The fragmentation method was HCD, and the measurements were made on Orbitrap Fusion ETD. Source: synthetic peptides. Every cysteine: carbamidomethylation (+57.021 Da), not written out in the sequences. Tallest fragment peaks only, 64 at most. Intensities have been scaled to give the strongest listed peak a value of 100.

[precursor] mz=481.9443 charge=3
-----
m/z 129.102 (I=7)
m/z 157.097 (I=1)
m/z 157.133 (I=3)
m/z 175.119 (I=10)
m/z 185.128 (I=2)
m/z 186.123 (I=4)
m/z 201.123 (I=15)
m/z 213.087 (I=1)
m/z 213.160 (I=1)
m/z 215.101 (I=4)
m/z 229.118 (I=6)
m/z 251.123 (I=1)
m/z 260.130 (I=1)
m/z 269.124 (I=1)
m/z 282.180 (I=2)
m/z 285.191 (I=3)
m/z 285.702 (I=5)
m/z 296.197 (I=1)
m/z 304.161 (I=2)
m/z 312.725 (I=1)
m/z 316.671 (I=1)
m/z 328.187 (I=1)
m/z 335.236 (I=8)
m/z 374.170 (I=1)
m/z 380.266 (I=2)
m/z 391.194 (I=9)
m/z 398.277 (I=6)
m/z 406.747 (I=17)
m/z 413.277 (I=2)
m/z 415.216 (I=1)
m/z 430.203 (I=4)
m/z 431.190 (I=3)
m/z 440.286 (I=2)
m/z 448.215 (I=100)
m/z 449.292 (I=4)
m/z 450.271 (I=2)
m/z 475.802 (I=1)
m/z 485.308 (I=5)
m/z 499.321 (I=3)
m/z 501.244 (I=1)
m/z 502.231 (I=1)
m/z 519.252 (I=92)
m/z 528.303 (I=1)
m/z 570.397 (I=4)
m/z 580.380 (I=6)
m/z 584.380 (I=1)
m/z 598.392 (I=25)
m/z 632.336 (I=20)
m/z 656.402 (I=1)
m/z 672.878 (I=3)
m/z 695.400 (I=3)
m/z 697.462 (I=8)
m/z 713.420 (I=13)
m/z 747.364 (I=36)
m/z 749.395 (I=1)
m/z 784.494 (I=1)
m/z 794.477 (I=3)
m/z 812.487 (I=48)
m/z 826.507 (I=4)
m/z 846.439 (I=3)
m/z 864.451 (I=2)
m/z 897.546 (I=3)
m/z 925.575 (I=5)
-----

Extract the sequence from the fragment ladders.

The precursor appears at m/z 481.9443 with charge 3+; its neutral mass is 1442.811 Da.

y ions: C-terminus first, starting mass water plus a proton (19.018):
y1 175.119: +156.101 = R
y2 304.161: +129.042 = E
y3 391.194: +87.033 = S
y4 448.215: +57.021 = G
y5 519.252: +71.037 = A
y6 632.336: +113.084 = L/I
y7 747.364: +115.028 = D
y8 846.439: +99.075 = V
What is left from the last y ion to MH+: 597.38 = unidentified residues

The b series goes from the N-terminus, and its starting value is a proton (1.007):
b? 157.097: +156.090 = a gap (could be R, or G + V, in either order)
b? 285.191: +128.094 = K
b? 398.277: +113.086 = L/I
b? 485.308: +87.031 = S
b? 598.392: +113.084 = L/I
b? 697.462: +99.070 = V
b? 812.487: +115.025 = D
b? 925.575: +113.088 = L/I

Combined: [156.090 Da]KLSLVDLAGSER. These steps give only the mass of each gap. Read L as L or I.

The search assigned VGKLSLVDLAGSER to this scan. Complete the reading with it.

156.090 Da is VG, whose residues add up to 156.090.
Total: 1442.809 Da calculated, 1442.811 Da from the precursor.

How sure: 99%
Ion assignments:
| m/z | ion |
|---|---|
| 448.215 | y(4) |
| 519.252 | y(5) |
| 812.487 | b(8) |
| 747.364 | y(7) |
| 598.392 | b(6) |
| 632.336 | y(6) |
| 406.747 | b(8)^2 |
| 201.123 | int(LS) |
| 175.119 | y(1) |
| 391.194 | y(3) |
| 697.462 | b(7) |
| 129.102 | a(2) |
| 398.277 | b(4) |
| 580.380 | b(6)-H2O |
| 229.118 | int(DL) |
| 925.575 | b(9) |
| 485.308 | b(5) |
| 186.123 | int(GK) |
| 570.397 | a(6) |
| 430.203 | y(4)-H2O |
| 215.101 | int(VD) |
| 285.191 | b(3) |
| 672.878 | y(13)^2 |
| 794.477 | b(8)-H2O |
| 431.190 | y(4)-NH3 |
| 846.439 | y(8) |
| 157.133 | int(LA-CO) |
| 185.128 | int(LA) |
| 413.277 | int(LSLV) |
| 380.266 | b(4)-H2O |
| 304.161 | y(2) |
| 502.231 | y(5)-NH3 |
| 260.130 | y(5)^2 |
| 501.244 | y(5)-H2O |
| 328.187 | int(LVD) |
| 415.216 | int(SLVD) |
| 213.160 | int(LV) |
| 784.494 | a(8) |
| 157.097 | b(2) |
| 316.671 | y(6)^2 |
| 251.123 | y(5)-H2O^2 |